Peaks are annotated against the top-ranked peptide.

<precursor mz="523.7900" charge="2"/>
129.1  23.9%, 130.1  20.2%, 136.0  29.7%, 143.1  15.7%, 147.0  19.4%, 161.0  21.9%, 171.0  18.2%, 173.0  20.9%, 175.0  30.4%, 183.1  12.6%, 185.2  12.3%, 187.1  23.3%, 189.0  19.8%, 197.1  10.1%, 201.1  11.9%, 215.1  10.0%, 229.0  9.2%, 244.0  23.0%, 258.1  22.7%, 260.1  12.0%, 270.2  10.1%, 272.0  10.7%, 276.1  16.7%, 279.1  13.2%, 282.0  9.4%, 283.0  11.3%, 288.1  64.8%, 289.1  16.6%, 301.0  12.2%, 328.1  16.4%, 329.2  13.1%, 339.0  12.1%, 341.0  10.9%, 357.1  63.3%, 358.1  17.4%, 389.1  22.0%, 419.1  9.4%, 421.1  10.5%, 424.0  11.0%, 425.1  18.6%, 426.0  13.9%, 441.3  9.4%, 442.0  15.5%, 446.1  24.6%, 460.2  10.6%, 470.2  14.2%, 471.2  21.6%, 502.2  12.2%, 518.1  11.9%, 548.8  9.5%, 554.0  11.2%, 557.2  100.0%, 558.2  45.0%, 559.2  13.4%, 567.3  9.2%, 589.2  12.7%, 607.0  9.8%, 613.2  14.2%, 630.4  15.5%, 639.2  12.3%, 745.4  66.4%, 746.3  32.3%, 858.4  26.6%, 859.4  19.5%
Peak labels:
147.0,y1 +K
276.1,y2 +E
502.2,y4 +LI
630.4,y5 +Q
745.4,y6 +D
858.4,y7 +I
189.0,b2 +ST
129.1,y1-18
171.0,b2-18
161.0,a2
746.3,y6 M+1
Rank 1: STIDQLIEK - 0.99
Modifications: none | Calculated monoisotopic mass: 1045.5655 Da | Mass error: -0.1 ppm | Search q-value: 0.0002 | Protein: Carbamoyltransferase (Tery_0792, Q117W3) | Location: 52-60 | Organism: Trichodesmium erythraeum | Order not shown by the fragments: S1-T2

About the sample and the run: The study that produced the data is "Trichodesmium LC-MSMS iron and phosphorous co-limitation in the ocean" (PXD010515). Biological source: Trichodesmium erythraeum IMS101. Conditions of this sample: strain: IMS101. Digest: trypsin. MS used: Orbitrap Fusion. Fragment tolerance: 0.5 m/z.